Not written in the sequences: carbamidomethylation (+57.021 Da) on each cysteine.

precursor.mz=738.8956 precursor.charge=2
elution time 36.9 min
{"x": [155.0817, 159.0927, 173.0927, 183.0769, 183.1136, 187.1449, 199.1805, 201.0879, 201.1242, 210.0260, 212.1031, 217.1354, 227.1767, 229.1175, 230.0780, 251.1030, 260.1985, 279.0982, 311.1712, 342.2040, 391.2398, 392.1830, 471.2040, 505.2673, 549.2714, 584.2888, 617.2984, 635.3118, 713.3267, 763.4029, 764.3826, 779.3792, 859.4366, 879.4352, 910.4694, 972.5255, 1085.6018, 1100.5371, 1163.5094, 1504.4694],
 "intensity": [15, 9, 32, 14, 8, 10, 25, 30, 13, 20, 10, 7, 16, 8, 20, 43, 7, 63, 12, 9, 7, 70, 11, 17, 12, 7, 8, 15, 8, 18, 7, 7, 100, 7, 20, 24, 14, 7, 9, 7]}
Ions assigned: 549.27 is y(4), 859.44 is y(7), 972.53 is y(8), 1085.60 is y(9), 279.10 is b(2), 392.18 is b(3), 505.27 is b(4), 251.10 is a(2), 199.18 is internal IL-CO, 212.10 is internal PN, 227.18 is internal IL, 311.17 is internal PNV, 471.20 is internal PNVC, 584.29 is internal PNVCI, 713.33 is internal PNVCIE
Assignment: DYILIPNVCIEK
Conf.: 0.90
Other candidates: nothing close
PTMs: only the fixed ones; Error: +4.9 ppm; Explained intensity: 58%; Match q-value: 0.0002; Observed mass: 1475.777 Da; Stretches of unproven order: D1-Y2, P6-V8, C9-K12

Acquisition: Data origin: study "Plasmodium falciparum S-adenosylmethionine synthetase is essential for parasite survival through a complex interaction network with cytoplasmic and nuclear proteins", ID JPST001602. Digestion protease: trypsin. Spectra were acquired by HCD fragmentation.